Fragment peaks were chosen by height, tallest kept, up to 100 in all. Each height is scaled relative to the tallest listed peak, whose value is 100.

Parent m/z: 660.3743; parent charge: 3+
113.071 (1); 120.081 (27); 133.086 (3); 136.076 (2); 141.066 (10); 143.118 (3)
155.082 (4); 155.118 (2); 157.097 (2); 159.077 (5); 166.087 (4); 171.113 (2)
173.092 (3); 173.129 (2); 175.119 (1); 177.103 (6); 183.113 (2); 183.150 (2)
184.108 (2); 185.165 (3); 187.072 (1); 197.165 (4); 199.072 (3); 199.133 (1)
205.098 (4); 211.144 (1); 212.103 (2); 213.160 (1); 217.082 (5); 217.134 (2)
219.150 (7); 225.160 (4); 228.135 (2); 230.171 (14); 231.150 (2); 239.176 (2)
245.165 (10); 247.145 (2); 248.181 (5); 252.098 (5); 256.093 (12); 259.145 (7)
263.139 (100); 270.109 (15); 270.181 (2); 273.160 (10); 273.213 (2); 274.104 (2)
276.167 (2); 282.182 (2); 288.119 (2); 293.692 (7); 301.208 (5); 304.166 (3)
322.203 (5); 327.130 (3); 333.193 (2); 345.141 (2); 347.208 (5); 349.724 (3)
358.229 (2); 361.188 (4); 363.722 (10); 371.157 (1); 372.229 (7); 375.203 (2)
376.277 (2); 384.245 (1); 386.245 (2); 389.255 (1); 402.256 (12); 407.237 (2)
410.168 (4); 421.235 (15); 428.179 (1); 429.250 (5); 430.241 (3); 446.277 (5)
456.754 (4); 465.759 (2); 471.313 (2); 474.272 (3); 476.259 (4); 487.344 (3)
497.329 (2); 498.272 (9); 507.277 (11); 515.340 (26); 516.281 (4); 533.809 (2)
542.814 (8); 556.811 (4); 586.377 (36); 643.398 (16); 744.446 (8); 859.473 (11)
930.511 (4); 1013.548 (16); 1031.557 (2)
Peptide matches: {"[TMT6plex]-ATLAGTDATVLGFVGLPF": "confident, 99%"}
Mods: a TMT 6/10/11-plex tag on the N-terminus | Molecular formula: C90[13C]4H148N19[15N]O26 | Matched intensity: 65% | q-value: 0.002 | Protein match: Uroporphyrinogen decarboxylase (UROD1, R1G0H9) | Taxon: Emiliania huxleyi | Precursor neutral mass: 1978.101 Da | Cleavage: one end was not made by the enzyme | Residues the ladder does not order: V10-L16
Fragment assignments: 263.139 (y2) | 586.377 (b4) | 120.081 (Imm-F) | 515.340 (b3) | 643.398 (b5) | 1013.548 (b9-H2O) | 270.109 (int(TDA-H2O)) | 230.171 (cleaved tag) | 402.256 (b2) | 256.093 (int(GTD-H2O)) | 859.473 (b7) | 141.066 (int(GT-H2O)) | 744.446 (b6) | 219.150 (int(FV-CO)) | 177.103 (int(GF-CO)) | 159.077 (int(GT)) | 301.208 (b1) | 217.082 (int(TD)) | 155.082 (int(AT-H2O)) | 166.087 (y1) | 205.098 (int(GF)) | 930.511 (b8) | 361.188 (int(GFVG)) | 143.118 (int(LG-CO)) | 487.344 (a3) | 304.166 (int(GFV)) | 185.165 (int(VL-CO)) | 199.072 (int(TD-H2O)) | 173.092 (int(AT)) | 270.181 (int(VLG)) | 247.145 (int(FV)) | 171.113 (int(LG)) | 497.329 (b3-H2O) | 274.104 (int(GTD)) | 288.119 (int(TDA)) | 157.097 (int(VG)) | 183.150 (int(LP-CO)) | 273.213 (a1) | 1031.557 (b9) | 345.141 (int(AGTD)) | 213.160 (int(VL)) | 187.072 (int(DA)) | 384.245 (b2-H2O) | 211.144 (int(LP))

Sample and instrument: Derived from Emiliania huxleyi. Cleaved with trypsin. Acquired on Q Exactive HF with HCD.